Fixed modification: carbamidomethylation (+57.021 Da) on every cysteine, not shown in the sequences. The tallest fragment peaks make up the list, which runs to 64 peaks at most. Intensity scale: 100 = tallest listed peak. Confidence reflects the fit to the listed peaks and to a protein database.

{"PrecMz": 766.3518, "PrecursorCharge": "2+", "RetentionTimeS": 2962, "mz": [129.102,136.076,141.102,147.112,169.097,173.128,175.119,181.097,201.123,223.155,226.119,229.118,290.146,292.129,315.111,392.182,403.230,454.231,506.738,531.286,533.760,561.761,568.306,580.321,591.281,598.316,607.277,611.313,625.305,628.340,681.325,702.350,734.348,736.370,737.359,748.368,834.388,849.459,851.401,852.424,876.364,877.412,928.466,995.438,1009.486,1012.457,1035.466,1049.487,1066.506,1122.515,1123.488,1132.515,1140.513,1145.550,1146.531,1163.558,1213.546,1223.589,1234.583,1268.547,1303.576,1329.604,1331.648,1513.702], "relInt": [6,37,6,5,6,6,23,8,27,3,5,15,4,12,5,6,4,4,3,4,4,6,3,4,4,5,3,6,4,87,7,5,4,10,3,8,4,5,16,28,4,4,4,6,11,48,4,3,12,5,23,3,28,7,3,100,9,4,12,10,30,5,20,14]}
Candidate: DLYQCSHPQLDR
Conf.: 99%
PTMs: only the fixed ones | Elemental formula: C64H98N20O22S | Intensity explained: 54% | Bonds covered: 9 of 11 | From protein: Galactokinase (g.30255, A0A1B6EMD6) | Neutral mass: 1530.689 Da | Residues the ladder does not order: D1-L2, S6-H7
Assignments: 136.08 (imm. Y); 175.12 (y1); 201.12 (a2); 226.12 (internal PQ); 229.12 (b2); 290.15 (y2); 292.13 (internal YQ); 392.18 (b3); 403.23 (y3); 454.23 (internal PQLD); 506.74 (y8 2+); 531.29 (y4); 561.76 (y9-H2O 2+); 611.31 (y5-NH3); 628.34 (y5); 748.37 (y6-NH3); 852.42 (y7); 995.44 (y8-NH3); 1012.46 (y8); 1122.52 (y9-H2O); 1123.49 (y9-NH3); 1140.51 (y9); 1303.58 (y10)

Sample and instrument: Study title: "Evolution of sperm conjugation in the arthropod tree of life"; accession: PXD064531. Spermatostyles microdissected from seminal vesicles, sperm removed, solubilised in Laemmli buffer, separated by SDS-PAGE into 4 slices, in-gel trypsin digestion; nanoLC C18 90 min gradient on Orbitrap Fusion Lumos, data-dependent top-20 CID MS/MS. Conditions of this sample: organism: Cuerna striata; material: spermatostyles (pooled from several males); extract: SDS-PAGE gel slice, in-gel tryptic digest; fraction: gel slice 3. The digesting enzyme was trypsin. The instrument was Orbitrap Fusion Lumos.